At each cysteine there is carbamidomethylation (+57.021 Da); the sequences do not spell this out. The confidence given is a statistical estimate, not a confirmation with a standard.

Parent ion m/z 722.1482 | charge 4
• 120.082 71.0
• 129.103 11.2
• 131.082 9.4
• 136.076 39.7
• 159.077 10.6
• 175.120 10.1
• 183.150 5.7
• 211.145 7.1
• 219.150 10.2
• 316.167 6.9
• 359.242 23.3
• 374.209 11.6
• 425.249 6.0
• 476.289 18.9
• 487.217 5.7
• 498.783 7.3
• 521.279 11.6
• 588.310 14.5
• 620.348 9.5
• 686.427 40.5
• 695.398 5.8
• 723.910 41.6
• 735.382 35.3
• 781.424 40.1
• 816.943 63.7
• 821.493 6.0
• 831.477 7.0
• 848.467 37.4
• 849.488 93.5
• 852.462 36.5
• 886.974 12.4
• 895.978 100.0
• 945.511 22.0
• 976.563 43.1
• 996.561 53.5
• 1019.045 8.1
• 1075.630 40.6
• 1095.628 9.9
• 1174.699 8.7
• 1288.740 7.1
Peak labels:
ion	m/z
y1	175.120
y3	359.242
y5	588.310
y6	735.382
y7	848.467
y8	976.563
y9	1075.630
y10	1174.699
y11	1288.740
y12^2	695.398
y13^2	723.910
y14^2	781.424
y15^2	816.943
y16^2	852.462
y17^2	895.978
y18^2	945.511
y19^2	1019.045
b4	476.289
b6	686.427
b7	849.488
b7^2	425.249
b8	996.561
b8^2	498.783
b9	1095.628
y17-18^2	886.974
b7-18	831.477
a7	821.493
int(SA-28)	131.082
int(SA)	159.077
int(LP-28)	183.150
int(LP)	211.145
int(PLY)	374.209
int(PLYF)	521.279
int(PLYFV)	620.348
Imm-F	120.082
Imm-Y	136.076
Top candidate: KFSLPLYFVSAADGTNVVKLFNDAIR, very high
Mods: none | Chemical formula: C135H209N33O37 | Backbone bonds with an ion: 19 of 25 | Order taken from the database: K1-L4, P5-L6, N22-D23, A24-I25

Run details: The sample was prepared from Homo sapiens. Proteins were cut into peptides with trypsin. For these spectra the fragmentation method was HCD.